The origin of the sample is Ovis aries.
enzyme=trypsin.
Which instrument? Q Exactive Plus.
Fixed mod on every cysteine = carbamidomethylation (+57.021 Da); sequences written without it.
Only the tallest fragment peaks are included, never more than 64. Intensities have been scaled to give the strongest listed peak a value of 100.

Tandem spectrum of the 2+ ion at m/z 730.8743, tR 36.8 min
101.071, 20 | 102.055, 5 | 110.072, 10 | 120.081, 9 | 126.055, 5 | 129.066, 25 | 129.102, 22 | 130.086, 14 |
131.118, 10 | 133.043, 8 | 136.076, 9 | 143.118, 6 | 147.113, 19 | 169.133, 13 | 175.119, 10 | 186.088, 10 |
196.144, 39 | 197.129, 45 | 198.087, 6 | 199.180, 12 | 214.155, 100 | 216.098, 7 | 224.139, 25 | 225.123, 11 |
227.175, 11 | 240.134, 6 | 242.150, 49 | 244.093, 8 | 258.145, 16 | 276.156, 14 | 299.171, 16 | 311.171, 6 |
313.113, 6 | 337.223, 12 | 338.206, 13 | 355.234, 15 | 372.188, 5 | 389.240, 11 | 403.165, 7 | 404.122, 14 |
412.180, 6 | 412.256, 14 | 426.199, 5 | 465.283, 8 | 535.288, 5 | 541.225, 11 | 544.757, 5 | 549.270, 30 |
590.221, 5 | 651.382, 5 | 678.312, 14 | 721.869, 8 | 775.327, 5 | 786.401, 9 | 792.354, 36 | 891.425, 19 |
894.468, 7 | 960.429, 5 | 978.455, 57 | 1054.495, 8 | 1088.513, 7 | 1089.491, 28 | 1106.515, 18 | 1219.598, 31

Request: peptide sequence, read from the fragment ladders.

The precursor sits at m/z 730.8743 with charge 2+, so the neutral mass is 1459.734 Da.

y series, reading in from the C-terminus, initial value water plus a proton (19.018):
y1 147.113: +128.095 = K
y2 276.156: +129.043 = E
y3 389.240: +113.084 = L/I
y4 549.270: +160.030 = C(+57.02)
y5 678.312: +129.042 = E
y6 792.354: +114.042 = N
y7 891.425: +99.071 = V
y8 978.455: +87.030 = S
y9 1106.515: +128.060 = Q
y10 1219.598: +113.083 = L/I
Step from the last y ion to MH+: 241.14 = perhaps L/I + Q (order unknown)

The b ladder begins at 1.007 (a proton) and is read from the N-terminus:
b2 242.150: +241.143 = perhaps L/I + Q (order unknown)
b3 355.234: +113.084 = L/I

Together the steps give [gap 241.143]LQSVNECLEK, with each open stretch written as its mass. Read L as L or I.

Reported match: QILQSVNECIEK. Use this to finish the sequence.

The gap of 241.143 is QI, calculated 241.143.
Whole peptide: calculated 1459.734 Da, measured 1459.734.

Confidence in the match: confident, 99%
Fragment matches:
101.071: a1
102.055: E immonium
129.102: y1-H2O
130.086: y1-NH3
133.043: C(cam) immonium
147.113: y1
198.087: int(QS-H2O)
199.180: int(IL-CO)
214.155: a2
216.098: int(QS)
224.139: b2-H2O
225.123: b2-NH3
227.175: int(IL)
242.150: b2
244.093: int(NE)
258.145: y2-H2O
276.156: y2
337.223: b3-H2O
338.206: b3-NH3
355.234: b3
389.240: y3
403.165: int(ECI)
404.122: int(NEC)
465.283: b4-H2O
544.757: y9-H2O++
549.270: y4
651.382: b6-H2O
678.312: y5
721.869: prec-H2O++
775.327: y6-NH3
792.354: y6
891.425: y7
894.468: b8-H2O
978.455: y8
1054.495: b9-H2O
1088.513: y9-H2O
1089.491: y9-NH3
1106.515: y9
1219.598: y10